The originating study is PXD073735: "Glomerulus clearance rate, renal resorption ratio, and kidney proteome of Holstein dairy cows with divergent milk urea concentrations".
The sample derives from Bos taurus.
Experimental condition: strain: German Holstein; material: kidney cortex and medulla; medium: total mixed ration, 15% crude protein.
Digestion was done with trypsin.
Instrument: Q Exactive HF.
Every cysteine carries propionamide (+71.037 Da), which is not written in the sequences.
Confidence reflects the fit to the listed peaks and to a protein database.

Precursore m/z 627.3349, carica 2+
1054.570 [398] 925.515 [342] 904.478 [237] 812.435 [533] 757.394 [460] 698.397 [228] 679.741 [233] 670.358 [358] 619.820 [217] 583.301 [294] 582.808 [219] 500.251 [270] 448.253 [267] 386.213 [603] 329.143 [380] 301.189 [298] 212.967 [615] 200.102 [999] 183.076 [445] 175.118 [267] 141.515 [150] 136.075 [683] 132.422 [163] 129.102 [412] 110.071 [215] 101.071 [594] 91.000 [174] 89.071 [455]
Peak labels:
301.189 y3 +GPK
448.253 y4 +F
698.397 y6 +HL
812.435 y7 +N
925.515 y8 +I
1054.570 y9 +E
200.102 b2 +AQ
329.143 b3 +E
129.102 y1-H2O
582.808 y10-H2O^2
583.301 y10-NH3^2
183.076 b2-NH3
101.071 imm Q
110.071 imm H
Best candidate: AQEINHLFGPK, 99%
Monoisotopic mass: 1252.6564 Da
Mass error: -0.9 ppm
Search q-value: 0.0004
Source protein: Aspartoacylase (ASPA, P46446)
Observed mass: 1252.655 Da
Order taken from the database: A1-Q2, H6-L7, G9-K11